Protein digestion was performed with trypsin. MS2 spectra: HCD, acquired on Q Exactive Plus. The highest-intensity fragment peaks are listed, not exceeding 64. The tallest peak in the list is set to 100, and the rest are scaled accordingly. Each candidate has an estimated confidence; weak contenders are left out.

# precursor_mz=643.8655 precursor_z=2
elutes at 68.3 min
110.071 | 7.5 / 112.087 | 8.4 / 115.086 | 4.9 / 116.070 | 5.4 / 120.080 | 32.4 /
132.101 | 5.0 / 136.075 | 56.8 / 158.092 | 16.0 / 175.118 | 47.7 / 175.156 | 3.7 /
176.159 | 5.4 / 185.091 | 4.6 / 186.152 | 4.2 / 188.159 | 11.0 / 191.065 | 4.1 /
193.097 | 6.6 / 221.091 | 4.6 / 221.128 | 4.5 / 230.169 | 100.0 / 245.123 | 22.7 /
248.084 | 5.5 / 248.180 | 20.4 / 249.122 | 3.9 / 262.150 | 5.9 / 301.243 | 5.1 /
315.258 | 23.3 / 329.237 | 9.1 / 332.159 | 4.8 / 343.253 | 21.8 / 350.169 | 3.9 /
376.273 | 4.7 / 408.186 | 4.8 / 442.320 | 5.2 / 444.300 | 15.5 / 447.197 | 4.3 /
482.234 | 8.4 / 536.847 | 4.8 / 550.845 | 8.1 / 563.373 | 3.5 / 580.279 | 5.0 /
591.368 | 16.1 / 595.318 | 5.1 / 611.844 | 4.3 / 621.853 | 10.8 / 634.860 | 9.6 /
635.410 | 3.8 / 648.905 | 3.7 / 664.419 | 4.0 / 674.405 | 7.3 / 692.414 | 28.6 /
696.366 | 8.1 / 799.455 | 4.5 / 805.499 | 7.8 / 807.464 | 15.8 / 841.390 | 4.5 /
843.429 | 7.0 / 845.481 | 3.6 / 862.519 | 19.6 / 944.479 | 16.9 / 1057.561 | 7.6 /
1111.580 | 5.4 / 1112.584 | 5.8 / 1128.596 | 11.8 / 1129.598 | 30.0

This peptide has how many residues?
A total of 9 residues.

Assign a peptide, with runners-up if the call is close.
(+229.16)-LTFTIGYSR, 0.99

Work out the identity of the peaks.
y(1) = 175.118 | y(2) = 262.150 | y(4) = 482.234 | y(5) = 595.318 | y(6) = 696.366 | y(7) = 843.429 | y(8) = 944.479 | b(1) = 343.253 | b(2) = 444.300 | b(3) = 591.368 | b(4) = 692.414 | b(5) = 805.499 | b(6) = 862.519 | y(1)-NH3 = 158.092 | y(2)-NH3 = 245.123 | y(3)-NH3 = 408.186 | b(4)-H2O = 674.405 | a(1) = 315.258 | a(3) = 563.373 | a(4) = 664.419 | precursor-H2O 2+ = 634.860 | int(GY-CO) = 193.097 | int(GY) = 221.091 | int(TF-CO) = 221.128 | int(TF) = 249.122 | int(TFT-H2O) = 332.159 | int(TFT) = 350.169 | R-NH3 immonium = 112.087 | F immonium = 120.080 | Y immonium = 136.075 | whole tag = 230.169

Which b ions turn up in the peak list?
b1, b2, b3, b4, b5 and b6.

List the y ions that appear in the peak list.
y1, y2, y4, y5, y6, y7 and y8.